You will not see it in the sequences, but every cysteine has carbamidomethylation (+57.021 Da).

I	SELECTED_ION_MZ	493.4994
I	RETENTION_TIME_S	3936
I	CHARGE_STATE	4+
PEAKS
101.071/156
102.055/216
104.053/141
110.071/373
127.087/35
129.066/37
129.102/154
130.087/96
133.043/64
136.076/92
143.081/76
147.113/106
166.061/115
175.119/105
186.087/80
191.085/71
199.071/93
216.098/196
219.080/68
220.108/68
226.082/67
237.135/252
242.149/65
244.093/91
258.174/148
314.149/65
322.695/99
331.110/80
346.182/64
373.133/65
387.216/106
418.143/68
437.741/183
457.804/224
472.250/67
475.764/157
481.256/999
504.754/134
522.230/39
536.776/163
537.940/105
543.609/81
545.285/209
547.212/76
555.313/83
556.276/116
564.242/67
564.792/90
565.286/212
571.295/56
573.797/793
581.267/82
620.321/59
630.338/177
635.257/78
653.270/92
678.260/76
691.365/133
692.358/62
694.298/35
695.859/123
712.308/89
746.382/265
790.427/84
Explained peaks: {"175.119": "y1 +R", "258.174": "y4 2+ +IRA", "322.695": "y5 2+ +E", "387.216": "y6 2+ +E", "437.741": "y7 2+ +T", "481.256": "y8 2+ +S", "545.285": "y9 2+ +Q", "573.797": "y10 2+ +G", "630.338": "y11 2+ +L", "695.859": "y12 2+ +M", "746.382": "y13 2+ +T", "543.609": "y14 3+ +H", "244.093": "b2 +NE", "581.267": "b5 +VHT", "712.308": "b6 +M", "472.250": "y8-H2O 2+", "536.776": "y9-NH3 2+", "564.792": "y10-H2O 2+", "565.286": "y10-NH3 2+", "226.082": "b2-H2O", "564.242": "b5-NH3", "694.298": "b6-H2O", "216.098": "a2", "186.087": "internal GQ", "237.135": "internal VH", "346.182": "internal TML", "101.071": "immonium Q", "102.055": "immonium E", "104.053": "immonium M", "110.071": "immonium H"}
Proposed sequence: NEVHTMLGQSTEEIRAR
Conf.: 99%
Runners-up: -
Mods: none
Elemental formula: C80H135N27O29S
Mass error: +2.3 ppm
Share of listed intensity explained: 66%
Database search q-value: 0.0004
From protein: Apolipoprotein E (Apoe, P08226)
Location: 130-146
Protein's organism: Mus musculus
Precursor neutral mass: 1969.968 Da

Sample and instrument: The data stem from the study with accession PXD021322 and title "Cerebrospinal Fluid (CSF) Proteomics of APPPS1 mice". Sample from Mus musculus. Experimental condition: material: cerebrospinal fluid; time: adult. Enzymatic digestion was performed using trypsin. Spectra were recorded on Q Exactive using HCD fragmentation.